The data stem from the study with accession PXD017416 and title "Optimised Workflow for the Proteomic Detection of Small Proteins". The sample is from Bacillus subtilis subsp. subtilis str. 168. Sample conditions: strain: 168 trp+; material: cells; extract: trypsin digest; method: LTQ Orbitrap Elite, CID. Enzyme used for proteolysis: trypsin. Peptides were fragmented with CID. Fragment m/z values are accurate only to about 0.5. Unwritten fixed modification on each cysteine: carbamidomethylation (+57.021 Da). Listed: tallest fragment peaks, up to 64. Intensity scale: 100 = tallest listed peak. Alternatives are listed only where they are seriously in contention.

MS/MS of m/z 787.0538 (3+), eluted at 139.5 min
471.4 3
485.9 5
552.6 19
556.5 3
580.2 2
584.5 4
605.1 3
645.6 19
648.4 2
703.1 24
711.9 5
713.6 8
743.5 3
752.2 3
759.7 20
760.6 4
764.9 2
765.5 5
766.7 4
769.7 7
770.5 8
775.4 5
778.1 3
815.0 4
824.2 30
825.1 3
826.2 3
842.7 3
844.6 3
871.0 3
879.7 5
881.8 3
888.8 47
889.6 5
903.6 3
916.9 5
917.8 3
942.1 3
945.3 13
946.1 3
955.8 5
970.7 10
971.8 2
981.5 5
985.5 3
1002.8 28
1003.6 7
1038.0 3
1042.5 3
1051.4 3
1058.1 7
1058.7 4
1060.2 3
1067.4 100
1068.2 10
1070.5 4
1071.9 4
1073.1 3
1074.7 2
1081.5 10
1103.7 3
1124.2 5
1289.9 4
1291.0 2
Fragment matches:
1103.7: y9
552.6: y9^2+
645.6: y10^2+
703.1: y11^2+
759.7: y12^2+
824.2: y13^2+
888.8: y14^2+
945.3: y15^2+
1002.8: y16^2+
1067.4: y17^2+
1070.5: b9
Ranked matches:
#1 LLEDLEELDWPESIKDMQR, probability 99%
Formula: C103H163N25O36S; Precursor mass error: -0.7 ppm; Share of listed intensity explained: 58%; Source protein: Leucine--tRNA ligase (leuS, P36430); Position in protein: 201-219; Observed mass: 2358.140 Da